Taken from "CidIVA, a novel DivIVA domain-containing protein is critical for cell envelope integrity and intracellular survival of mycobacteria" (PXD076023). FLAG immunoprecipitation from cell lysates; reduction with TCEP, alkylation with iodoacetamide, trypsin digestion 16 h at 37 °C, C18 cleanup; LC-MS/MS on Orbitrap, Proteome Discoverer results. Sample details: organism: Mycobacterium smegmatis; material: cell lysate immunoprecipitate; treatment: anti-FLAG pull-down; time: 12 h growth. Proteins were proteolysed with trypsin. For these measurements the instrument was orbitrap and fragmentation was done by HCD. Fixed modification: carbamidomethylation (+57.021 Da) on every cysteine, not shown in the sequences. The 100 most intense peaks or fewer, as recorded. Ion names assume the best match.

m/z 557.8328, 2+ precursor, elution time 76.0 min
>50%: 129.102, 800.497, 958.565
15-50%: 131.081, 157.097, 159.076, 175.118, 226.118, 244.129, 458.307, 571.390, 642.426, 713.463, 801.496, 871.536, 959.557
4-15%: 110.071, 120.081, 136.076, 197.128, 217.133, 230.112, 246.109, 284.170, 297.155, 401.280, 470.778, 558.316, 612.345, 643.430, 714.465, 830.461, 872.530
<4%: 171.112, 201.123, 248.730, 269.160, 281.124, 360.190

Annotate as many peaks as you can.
{"129.102": "a2", "131.081": "internal-SA-CO", "157.097": "b2", "159.076": "internal-SA", "171.112": "internal-LG", "175.118": "y1", "226.118": "b3-H2O", "230.112": "internal-ASA", "244.129": "b3", "246.109": "internal-SAS", "297.155": "b4-H2O", "458.307": "y4", "470.778": "y10-H2O^2", "571.390": "y5", "642.426": "y6", "643.430": "y6 M+1", "713.463": "y7", "714.465": "y7 M+1", "800.497": "y8", "801.496": "y8 M+1", "871.536": "y9", "958.565": "y10"}

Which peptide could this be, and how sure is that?
GVSASAALGLLR - high, 99%

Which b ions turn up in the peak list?
b2 and b3.

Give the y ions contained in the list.
y1, y4, y5, y6, y7, y8, y9 and y10.

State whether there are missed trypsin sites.
No missed sites.